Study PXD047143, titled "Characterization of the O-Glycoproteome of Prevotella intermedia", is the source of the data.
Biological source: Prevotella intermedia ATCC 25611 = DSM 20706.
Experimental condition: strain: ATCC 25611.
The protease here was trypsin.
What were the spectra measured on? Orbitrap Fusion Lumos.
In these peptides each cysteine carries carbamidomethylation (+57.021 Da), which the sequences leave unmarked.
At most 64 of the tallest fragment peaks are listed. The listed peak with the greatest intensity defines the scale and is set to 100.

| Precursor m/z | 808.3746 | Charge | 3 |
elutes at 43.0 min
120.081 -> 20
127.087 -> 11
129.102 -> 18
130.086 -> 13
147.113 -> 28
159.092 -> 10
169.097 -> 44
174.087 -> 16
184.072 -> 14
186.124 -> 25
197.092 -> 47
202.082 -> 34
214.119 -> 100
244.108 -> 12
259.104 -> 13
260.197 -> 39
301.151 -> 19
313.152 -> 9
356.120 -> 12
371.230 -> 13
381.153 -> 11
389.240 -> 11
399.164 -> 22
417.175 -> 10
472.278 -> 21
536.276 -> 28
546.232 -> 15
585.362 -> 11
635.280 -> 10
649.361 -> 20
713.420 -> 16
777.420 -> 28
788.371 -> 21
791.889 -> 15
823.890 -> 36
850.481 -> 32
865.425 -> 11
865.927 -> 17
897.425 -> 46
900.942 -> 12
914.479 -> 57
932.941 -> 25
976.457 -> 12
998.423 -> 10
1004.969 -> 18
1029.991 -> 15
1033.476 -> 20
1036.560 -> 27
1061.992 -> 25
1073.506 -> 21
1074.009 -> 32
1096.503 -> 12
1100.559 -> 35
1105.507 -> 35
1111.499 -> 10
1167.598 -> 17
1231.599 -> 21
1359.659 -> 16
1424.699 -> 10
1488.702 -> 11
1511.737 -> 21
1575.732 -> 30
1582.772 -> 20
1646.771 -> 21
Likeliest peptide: VNSGGGSAFASEQMWHQIM(+15.99)ELK [very strong, 99%]
Modified residues: oxidation on M19
Mass error: -1.1 ppm
Bonds covered: 20 of 21
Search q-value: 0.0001
Precursor neutral mass: 2422.102 Da
Residues whose order the peaks leave open: V1-N2
Fragment assignments:
120.08 imm. F
129.10 y1-H2O
130.09 y1-NH3
147.11 y1
159.09 imm. W
174.09 internal NS-CO
184.07 internal NS-H2O
186.12 a2
197.09 b2-NH3
202.08 internal NS
214.12 b2
259.10 internal NSG
260.20 y2
301.15 b3
371.23 y3-H2O
389.24 y3
472.28 y4-CH4SO
536.28 y4
585.36 y5-CH4SO
649.36 y5
713.42 y6-CH4SO
777.42 y6
788.37 y12^2+
791.89 y13-CH4SO^2+
823.89 y13^2+
850.48 y7-CH4SO
865.43 y14-CH4SO^2+
865.93 y14-CH4SO^2+ isotope
897.43 y14^2+
900.94 y15-CH4SO^2+
914.48 y7
932.94 y15^2+
976.46 y16^2+
1004.97 y17^2+
1029.99 y19-CH4SO^2+
1033.48 y18^2+
1036.56 y8-CH4SO
1061.99 y19^2+
1073.51 y20-CH4SO^2+
1074.01 y20-CH4SO^2+ isotope
1096.50 y20-H2O^2+
1100.56 y8
1105.51 y20^2+
1167.60 y9-CH4SO
1231.60 y9
1359.66 y10
1424.70 y11-CH4SO
1488.70 y11
1511.74 y12-CH4SO
1575.73 y12
1582.77 y13-CH4SO
1646.77 y13